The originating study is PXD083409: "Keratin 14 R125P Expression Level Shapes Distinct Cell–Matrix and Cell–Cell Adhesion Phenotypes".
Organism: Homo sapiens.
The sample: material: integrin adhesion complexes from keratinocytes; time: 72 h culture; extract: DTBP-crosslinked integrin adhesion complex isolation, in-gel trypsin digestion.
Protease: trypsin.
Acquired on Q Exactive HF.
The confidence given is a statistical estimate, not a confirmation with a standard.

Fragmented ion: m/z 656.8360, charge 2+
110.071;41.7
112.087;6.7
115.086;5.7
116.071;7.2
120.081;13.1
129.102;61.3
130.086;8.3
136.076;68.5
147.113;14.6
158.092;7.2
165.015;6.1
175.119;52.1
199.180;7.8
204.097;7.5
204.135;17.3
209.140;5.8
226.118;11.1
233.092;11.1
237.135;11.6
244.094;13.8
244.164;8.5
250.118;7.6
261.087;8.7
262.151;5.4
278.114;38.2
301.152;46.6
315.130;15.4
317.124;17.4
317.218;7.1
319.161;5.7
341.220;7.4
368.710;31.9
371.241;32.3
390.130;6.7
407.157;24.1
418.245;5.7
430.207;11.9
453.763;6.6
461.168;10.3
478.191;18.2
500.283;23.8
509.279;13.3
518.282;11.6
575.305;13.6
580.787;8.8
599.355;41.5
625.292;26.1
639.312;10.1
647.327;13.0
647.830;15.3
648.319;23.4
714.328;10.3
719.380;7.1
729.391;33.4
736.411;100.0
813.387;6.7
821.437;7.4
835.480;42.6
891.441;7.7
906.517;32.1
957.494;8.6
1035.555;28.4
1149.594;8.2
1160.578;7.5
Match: YNEAVHVEPVR 99%
PTMs: none
Formula: C58H89N17O18
Calculated monoisotopic mass: 1311.6571 Da
Share of listed intensity explained: 66%
Bond coverage: 9 of 10
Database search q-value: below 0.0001
Protein: Protein Wnt-7a (WNT7A, O00755)
Position in protein: 232-242
Observed mass: 1311.657 Da
Peak annotations: 110.071 [imm. H] | 112.087 [imm. R-17] | 136.076 [imm. Y] | 158.092 [y1-17] | 175.119 [y1] | 209.140 [int(VH-28)] | 237.135 [int(VH)] | 244.094 [int(NE)] | 250.118 [a2] | 261.087 [b2-17] | 278.114 [b2] | 315.130 [int(NEA)] | 368.710 [y6^2] | 371.241 [y3] | 390.130 [b3-17] | 407.157 [b3] | 418.245 [y7^2] | 453.763 [y8^2] | 461.168 [b4-17] | 478.191 [b4] | 500.283 [y4] | 509.279 [y9-18^2] | 518.282 [y9^2] | 575.305 [y10^2] | 599.355 [y5] | 647.830 [precursor-18^2] | 648.319 [precursor-17^2] | 714.328 [b6] | 719.380 [y6-17] | 736.411 [y6] | 813.387 [b7] | 835.480 [y7] | 906.517 [y8] | 1035.555 [y9] | 1149.594 [y10]